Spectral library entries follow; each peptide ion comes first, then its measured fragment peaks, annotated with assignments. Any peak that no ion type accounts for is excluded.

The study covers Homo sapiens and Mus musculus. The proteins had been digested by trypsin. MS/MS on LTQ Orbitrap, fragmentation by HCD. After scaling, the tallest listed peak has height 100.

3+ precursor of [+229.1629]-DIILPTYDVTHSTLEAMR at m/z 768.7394
110.071	33	H immonium
136.076	27	Y immonium
158.092	5	y1-NH3
171.113	8	internal PT-CO
175.119	22	y1
181.097	7	internal PT-H2O
199.107	10	internal PT
201.123	3	internal VT
207.087	3	internal HS-H2O
211.118	3	internal TH-CO
225.098	6	internal HS
230.170	21	tag ion
239.113	11	internal TH
279.097	5	internal YD
289.132	5	y2-NH3
306.159	3	y2
308.135	3	internal THS-H2O
326.146	4	internal THS
345.197	32	b1
360.169	4	y3-NH3
377.196	16	y3
380.145	3	internal TYD
430.286	17	a2
458.281	62	b2
463.729	4	y8-H2O^2+
472.734	5	y8^2+
477.197	22	internal PTYD
506.238	5	y4
543.370	11	a3
571.365	100	b3
619.322	6	y5
656.453	10	a4
684.448	95	b4
720.370	16	y6
789.390	4	y7-H2O
807.401	46	y7
864.538	7	b6-H2O
882.549	10	b6
926.449	3	y8-H2O
927.439	3	y8-NH3
944.460	25	y8
1027.497	3	y9-H2O
1045.508	19	y9
1144.577	8	y10
1160.639	12	b8
1259.601	6	y11
1260.604	6	y11 M+1
1620.763	3	y14
1621.766	5	y14 M+1
Confidence: 99%

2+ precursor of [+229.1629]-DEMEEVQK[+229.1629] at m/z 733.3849
230.170	100	tag ion
345.196	29	b1
376.275	30	y1
390.132	3	internal EME
446.244	17	a2
474.239	33	b2
487.306	6	y2-NH3
504.333	20	y2
577.284	7	a3
603.401	13	y3
605.279	19	b3
835.368	19	a5
845.353	3	b5-H2O
861.485	6	y5
863.362	58	b5
934.437	6	a6
962.431	18	b6
992.526	5	y6
1090.490	10	b7
1121.567	5	y7
Confidence: 99%

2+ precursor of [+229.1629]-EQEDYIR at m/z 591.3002
112.087	5	R-NH3 immonium
136.075	25	Y immonium
158.092	17	y1-NH3
175.119	100	y1
230.170	31	tag ion
258.108	4	internal QE
271.176	8	y2-NH3
288.202	4	y2
331.217	7	a1
359.212	12	b1
373.135	4	internal QED
434.239	3	y3-NH3
451.265	42	y3
459.275	3	a2
487.270	11	b2
548.285	90	y4-H2O
566.291	8	y4
588.318	6	a3
616.312	11	b3
695.333	3	y5
731.339	96	b4
823.391	11	y6
866.406	12	a5
894.402	23	b5
Confidence: 99%

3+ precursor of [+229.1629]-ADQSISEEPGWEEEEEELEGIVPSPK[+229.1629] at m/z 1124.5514
155.081	15	internal PG
159.091	11	W immonium
197.128	8	internal VP
215.138	7	internal EL-CO
230.169	86	tag ion
241.081	24	internal EE-H2O
243.133	11	internal EL
259.092	19	internal EE
300.154	7	internal LEG
341.160	9	internal PGW
376.275	46	y1
416.233	19	b2
470.202	13	internal EPGW
473.328	100	y2
544.293	13	b3
560.359	16	y3
599.243	10	internal PGWEE
631.323	21	b4
657.412	97	y4
716.413	9	a5
744.408	29	b5
756.480	23	y5
831.439	15	b6
932.487	11	a7
942.470	9	b7-H2O
960.481	30	b7
1061.529	18	a8
1089.523	75	b8
1093.527	32	y17^2+
1243.598	8	b10
Confidence: 99%